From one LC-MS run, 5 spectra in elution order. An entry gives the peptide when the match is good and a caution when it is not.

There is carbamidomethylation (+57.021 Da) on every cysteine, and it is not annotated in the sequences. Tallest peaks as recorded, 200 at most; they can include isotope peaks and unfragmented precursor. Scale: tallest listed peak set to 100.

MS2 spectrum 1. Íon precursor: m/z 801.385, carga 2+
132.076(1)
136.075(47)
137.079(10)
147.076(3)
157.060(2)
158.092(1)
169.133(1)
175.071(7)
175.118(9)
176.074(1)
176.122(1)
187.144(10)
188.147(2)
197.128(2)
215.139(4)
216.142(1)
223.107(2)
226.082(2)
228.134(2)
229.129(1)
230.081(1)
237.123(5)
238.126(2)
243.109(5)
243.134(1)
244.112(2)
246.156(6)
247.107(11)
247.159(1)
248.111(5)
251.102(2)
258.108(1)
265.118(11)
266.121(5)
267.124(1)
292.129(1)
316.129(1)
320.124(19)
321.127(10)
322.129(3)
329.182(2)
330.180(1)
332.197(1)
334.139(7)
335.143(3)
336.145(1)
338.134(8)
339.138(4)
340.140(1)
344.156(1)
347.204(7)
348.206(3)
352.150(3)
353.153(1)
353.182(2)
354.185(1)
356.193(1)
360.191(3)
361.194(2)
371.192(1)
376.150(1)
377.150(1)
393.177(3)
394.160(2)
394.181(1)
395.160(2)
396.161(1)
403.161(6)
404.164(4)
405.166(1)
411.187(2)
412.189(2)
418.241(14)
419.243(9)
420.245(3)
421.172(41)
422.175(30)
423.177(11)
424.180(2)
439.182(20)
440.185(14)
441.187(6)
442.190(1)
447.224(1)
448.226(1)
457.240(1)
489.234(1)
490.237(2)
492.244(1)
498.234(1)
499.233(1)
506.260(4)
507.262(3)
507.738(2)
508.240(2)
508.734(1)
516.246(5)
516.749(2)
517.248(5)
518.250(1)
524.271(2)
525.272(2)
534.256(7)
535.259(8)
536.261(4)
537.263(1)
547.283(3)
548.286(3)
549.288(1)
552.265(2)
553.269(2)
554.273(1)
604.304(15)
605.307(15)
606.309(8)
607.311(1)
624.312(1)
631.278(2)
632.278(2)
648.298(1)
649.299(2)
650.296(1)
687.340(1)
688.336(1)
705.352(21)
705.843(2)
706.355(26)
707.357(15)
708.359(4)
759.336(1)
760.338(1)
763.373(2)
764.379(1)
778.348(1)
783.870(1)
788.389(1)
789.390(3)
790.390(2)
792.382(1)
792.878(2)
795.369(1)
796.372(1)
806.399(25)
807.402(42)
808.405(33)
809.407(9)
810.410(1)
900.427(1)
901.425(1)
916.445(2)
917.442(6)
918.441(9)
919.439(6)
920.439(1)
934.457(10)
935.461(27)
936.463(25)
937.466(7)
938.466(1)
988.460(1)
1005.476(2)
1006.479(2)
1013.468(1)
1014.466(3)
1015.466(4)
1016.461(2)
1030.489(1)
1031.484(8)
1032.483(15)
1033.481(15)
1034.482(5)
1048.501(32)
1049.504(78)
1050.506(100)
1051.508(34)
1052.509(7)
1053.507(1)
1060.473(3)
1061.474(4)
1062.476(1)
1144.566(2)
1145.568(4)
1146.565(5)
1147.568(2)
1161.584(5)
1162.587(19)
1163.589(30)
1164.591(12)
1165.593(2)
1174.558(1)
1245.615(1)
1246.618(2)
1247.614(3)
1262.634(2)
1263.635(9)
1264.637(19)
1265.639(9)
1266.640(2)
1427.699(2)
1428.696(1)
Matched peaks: nothing assigned
Leading candidate: unassigned
Part of the spectrum fits: SSYTINQTTGEATAR [z=2] - 175.071 -> b2, 175.118 -> y1, 246.156 -> y2, 338.134 -> b3, 347.204 -> y3, 418.241 -> y4, 439.182 -> b4, 547.283 -> y5, 552.265 -> b5, 604.304 -> y6, 705.352 -> y7, 806.399 -> y8, 934.457 -> y9, 1048.501 -> y10, 1161.584 -> y11, 1262.634 -> y12

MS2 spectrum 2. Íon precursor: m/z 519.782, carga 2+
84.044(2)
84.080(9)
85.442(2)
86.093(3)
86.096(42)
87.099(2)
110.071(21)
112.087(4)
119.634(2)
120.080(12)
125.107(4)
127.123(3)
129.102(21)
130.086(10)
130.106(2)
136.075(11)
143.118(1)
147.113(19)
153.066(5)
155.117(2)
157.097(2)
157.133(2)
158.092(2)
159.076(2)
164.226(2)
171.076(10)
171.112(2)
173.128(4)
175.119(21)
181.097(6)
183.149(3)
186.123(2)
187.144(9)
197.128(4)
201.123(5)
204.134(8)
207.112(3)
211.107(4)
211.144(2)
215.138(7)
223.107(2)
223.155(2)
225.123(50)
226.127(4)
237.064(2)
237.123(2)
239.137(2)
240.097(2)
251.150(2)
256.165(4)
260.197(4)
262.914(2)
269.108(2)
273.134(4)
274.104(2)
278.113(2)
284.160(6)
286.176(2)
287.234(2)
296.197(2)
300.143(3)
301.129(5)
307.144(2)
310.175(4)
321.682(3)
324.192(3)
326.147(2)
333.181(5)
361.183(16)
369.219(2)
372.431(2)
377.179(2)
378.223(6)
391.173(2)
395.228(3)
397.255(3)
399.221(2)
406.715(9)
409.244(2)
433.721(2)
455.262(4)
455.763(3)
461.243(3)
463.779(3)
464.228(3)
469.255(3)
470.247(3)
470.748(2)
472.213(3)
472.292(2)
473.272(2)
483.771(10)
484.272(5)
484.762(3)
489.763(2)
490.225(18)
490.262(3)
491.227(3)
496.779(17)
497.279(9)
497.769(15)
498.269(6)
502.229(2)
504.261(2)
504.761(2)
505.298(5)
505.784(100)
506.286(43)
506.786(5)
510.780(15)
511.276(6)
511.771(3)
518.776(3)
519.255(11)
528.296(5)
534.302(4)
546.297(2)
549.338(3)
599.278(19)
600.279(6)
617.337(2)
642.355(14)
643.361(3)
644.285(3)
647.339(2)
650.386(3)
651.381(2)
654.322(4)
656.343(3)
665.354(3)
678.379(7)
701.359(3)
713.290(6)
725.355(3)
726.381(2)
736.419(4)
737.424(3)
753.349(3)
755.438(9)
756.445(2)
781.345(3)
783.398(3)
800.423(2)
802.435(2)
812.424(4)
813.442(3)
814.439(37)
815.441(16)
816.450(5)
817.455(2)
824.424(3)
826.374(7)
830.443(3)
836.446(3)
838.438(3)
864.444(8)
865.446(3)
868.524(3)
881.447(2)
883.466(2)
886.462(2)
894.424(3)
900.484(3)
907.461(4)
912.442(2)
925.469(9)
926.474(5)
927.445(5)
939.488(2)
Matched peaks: nothing assigned
Leading candidate: unassigned
Part of the spectrum fits: LDFHMHIK [z=2] - 147.113 -> y1, 260.197 -> y2, 397.255 -> y3, 528.296 -> y4, 644.285 -> b5, 665.354 -> y5, 781.345 -> b6, 812.424 -> y6, 894.424 -> b7, 927.445 -> y7

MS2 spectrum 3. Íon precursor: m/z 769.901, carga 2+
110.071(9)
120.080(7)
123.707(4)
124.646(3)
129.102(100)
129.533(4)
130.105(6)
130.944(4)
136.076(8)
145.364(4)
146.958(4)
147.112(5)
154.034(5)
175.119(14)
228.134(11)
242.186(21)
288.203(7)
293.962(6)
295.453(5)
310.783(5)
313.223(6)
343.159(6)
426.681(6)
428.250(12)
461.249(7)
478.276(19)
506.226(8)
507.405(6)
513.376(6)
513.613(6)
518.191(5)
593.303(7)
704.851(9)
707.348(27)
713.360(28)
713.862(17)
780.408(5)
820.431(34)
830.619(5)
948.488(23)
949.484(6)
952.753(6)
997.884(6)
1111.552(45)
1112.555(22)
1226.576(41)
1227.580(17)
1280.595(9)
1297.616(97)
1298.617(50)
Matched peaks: nothing assigned
Leading candidate: unassigned

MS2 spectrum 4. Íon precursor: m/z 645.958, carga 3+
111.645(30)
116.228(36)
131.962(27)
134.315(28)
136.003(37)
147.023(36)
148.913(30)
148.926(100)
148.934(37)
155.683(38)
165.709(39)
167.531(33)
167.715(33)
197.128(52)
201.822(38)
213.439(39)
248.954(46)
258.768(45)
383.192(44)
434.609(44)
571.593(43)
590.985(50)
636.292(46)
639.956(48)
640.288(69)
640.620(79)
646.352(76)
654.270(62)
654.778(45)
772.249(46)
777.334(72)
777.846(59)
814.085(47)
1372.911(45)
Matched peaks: nothing assigned
Leading candidate: unassigned

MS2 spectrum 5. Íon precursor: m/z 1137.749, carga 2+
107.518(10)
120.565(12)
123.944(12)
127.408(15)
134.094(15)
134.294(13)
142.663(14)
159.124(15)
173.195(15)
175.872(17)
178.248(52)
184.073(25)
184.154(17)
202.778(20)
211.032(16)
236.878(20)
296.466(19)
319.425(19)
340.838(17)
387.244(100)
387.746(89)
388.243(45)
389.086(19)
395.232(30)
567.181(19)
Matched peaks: nothing assigned
Leading candidate: no confident match

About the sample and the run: The sample originates from Prevotella intermedia ATCC 25611 = DSM 20706. Sample details: strain: ATCC 25611. Cleavage enzyme: trypsin. The data come from Orbitrap Fusion Lumos.